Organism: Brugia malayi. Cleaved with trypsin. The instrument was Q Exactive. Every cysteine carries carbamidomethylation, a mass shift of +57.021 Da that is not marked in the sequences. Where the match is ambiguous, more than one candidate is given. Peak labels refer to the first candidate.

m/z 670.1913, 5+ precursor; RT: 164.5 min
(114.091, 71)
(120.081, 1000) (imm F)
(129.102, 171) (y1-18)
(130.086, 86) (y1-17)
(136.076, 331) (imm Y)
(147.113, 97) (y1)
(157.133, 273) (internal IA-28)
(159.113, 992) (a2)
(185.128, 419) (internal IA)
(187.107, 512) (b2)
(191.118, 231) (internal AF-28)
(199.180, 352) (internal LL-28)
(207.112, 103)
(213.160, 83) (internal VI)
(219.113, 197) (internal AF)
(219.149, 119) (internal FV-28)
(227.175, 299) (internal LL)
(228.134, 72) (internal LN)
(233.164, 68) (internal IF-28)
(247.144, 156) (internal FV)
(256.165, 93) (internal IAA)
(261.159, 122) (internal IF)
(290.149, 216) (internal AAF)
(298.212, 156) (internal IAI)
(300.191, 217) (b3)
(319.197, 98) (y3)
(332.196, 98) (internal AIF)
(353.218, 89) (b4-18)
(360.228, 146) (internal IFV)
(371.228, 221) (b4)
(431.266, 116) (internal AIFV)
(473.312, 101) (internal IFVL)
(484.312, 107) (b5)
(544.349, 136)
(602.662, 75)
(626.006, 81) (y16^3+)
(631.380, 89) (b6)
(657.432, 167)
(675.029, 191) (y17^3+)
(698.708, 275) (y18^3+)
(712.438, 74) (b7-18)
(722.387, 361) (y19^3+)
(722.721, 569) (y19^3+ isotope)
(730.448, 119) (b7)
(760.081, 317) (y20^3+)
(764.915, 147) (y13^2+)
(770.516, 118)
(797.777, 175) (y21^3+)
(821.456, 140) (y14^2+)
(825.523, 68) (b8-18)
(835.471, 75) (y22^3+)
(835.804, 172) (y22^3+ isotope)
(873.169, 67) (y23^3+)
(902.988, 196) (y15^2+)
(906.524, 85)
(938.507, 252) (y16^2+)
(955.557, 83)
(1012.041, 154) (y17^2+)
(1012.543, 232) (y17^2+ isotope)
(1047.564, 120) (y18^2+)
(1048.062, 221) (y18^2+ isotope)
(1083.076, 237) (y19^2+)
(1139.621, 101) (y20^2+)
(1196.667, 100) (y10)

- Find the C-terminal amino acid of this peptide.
  Lysine, written K.

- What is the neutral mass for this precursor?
  The neutral mass is 3345.920 Da, from (m/z − 1.00728) × 5.

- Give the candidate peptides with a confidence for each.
  SVIAIFVLLLIAAFAYLNFAKLRHEVDATK
Match confidence: 99%

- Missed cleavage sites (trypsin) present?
  The count is 2, after K21 and R23.